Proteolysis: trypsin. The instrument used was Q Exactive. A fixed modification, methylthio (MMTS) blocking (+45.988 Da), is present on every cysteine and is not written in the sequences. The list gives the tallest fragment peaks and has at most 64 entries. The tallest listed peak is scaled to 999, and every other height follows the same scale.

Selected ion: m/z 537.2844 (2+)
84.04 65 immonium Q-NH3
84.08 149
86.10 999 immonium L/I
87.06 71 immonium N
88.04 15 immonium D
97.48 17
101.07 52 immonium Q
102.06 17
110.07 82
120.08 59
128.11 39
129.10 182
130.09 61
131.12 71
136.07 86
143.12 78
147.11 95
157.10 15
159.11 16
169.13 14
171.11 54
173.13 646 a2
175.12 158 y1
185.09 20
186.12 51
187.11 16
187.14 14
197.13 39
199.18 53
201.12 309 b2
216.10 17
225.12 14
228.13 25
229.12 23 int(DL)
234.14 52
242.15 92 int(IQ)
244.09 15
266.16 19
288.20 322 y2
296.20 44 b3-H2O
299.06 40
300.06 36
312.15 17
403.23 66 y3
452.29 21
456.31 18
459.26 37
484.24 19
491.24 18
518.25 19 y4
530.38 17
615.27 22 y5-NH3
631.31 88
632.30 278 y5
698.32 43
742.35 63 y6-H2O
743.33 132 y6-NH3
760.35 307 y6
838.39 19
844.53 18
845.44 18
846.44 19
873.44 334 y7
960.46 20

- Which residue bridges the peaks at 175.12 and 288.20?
  Spacing 113.08 -> leucine or isoleucine (L/I), residue mass 113.08.

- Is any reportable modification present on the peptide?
  No, none to report.

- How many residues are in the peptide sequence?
  Its length is 9 residues.

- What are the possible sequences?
  SIIQNDDLR (99%)

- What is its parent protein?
  Carrier protein YMC2, mitochondrial (YMC2, P38087), residues 265 to 273.

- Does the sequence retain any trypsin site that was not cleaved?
  Missed cleavages: none.

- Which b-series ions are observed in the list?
  b2.